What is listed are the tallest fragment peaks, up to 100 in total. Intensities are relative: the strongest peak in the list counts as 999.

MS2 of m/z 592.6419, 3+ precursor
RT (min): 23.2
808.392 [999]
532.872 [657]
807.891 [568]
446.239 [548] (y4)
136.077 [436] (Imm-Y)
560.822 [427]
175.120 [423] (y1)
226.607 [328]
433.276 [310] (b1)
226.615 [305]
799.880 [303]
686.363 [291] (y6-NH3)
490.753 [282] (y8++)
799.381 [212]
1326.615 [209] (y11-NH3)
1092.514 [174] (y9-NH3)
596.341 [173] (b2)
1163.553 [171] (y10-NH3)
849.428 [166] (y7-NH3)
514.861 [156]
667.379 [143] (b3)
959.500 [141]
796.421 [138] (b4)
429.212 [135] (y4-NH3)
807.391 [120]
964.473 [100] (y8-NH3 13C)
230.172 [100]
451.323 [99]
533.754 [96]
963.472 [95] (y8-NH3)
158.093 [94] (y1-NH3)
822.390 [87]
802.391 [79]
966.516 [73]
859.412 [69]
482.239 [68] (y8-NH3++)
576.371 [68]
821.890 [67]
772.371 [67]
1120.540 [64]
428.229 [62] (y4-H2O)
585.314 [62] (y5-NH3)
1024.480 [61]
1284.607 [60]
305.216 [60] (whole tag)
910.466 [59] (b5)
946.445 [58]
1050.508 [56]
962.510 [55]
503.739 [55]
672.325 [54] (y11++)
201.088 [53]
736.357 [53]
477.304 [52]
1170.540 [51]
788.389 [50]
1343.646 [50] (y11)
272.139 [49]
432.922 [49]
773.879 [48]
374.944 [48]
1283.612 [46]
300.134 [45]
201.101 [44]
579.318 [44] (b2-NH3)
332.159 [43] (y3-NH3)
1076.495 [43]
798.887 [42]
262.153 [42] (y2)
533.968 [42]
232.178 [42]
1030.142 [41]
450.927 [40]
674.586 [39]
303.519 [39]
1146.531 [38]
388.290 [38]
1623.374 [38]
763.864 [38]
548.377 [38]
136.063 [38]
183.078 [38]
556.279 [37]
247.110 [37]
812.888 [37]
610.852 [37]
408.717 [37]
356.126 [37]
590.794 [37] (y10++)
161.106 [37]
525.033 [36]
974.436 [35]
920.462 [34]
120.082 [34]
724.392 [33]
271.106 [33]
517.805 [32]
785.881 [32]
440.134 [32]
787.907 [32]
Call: (tmtpro)-QYAENYTRPSSR
Confidence: 99%
Modifications: a TMTpro tag on the N-terminus; Formula: C70[13C]7H119N21[15N]2O25; Calculated monoisotopic mass: 1774.8923 Da; Intensity explained: 38%; Cleavages seen: 8 of 11; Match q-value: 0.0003; Protein: Leucine-rich repeat flightless-interacting protein 2 (Lrrfip2, Q91WK0); Residues: 82-93; Observed mass: 1774.904 Da

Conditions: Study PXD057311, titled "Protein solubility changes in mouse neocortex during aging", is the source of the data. The biological material was derived from Mus musculus. Conditions of this sample: run type: fraction series; material: neocortex; fraction: basic pH fraction 54. The proteins were cleaved with trypsin. Spectra were acquired by HCD fragmentation; the instrument was Orbitrap Exploris 480.